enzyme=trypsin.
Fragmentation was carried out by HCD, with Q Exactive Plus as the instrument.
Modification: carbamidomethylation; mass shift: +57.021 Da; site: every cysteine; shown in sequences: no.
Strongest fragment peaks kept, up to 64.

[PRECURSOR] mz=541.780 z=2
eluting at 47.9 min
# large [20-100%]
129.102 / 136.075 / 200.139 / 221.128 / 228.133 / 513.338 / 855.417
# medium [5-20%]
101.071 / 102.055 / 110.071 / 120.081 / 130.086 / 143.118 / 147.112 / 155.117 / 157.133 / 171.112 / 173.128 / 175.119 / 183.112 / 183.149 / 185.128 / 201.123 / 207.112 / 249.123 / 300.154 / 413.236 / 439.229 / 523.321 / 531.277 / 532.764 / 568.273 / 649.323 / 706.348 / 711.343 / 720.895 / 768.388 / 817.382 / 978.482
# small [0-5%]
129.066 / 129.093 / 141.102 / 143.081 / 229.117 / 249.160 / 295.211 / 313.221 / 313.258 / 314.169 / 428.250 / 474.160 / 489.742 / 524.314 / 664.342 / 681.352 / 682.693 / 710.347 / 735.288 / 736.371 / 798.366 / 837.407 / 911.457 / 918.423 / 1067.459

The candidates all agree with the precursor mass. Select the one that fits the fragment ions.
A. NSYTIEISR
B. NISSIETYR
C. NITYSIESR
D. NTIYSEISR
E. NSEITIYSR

B, peptide NISSIETYR.

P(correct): 0.99
Ion assignments:
- 102.055: imm. E
- 136.075: imm. Y
- 173.128: internal-IS-CO
- 175.119: y1
- 183.112: internal-IS-H2O
- 200.139: a2
- 201.123: internal-IS
- 228.133: b2
- 439.229: y3
- 532.764: p-H2O^2
- 568.273: y4
- 681.352: y5
- 768.388: y6
- 837.407: y7-H2O
- 855.417: y7